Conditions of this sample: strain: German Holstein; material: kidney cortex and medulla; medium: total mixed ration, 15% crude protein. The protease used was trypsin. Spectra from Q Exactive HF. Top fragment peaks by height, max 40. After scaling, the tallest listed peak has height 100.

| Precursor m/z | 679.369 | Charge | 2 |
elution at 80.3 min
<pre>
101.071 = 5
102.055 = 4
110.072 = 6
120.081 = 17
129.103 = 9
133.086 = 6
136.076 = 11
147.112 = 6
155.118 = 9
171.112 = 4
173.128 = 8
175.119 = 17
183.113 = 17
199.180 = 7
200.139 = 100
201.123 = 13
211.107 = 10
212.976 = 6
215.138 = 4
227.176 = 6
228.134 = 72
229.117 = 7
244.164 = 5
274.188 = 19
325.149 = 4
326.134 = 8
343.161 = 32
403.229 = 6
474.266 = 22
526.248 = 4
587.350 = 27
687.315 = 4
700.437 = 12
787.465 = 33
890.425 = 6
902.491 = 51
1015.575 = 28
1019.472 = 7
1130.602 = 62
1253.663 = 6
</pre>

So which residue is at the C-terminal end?
Arginine, i.e. R.

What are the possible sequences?
1. NLDLDSIIAEVR (confidence 0.99)

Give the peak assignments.
| m/z | ion |
|---|---|
| 200.139 | a2 |
| 228.134 | b2 |
| 1130.602 | y10 |
| 902.491 | y8 |
| 787.465 | y7 |
| 343.161 | b3 |
| 1015.575 | y9 |
| 587.350 | y5 |
| 474.266 | y4 |
| 274.188 | y2 |
| 183.113 | internal SI-H2O |
| 175.119 | y1 |
| 201.123 | internal SI |
| 700.437 | y6 |
| 211.107 | b2-NH3 |
| 173.128 | internal SI-CO |
| 326.134 | b3-NH3 |
| 229.117 | internal LD |
| 199.180 | internal II-CO |
| 227.176 | internal II |
| 403.229 | y3 |
| 325.149 | b3-H2O |
| 102.055 | E immonium |

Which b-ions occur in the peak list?
b2 and b3.

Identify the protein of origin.
KRT4 protein (KRT4, A4IFP2), residues 311 to 322.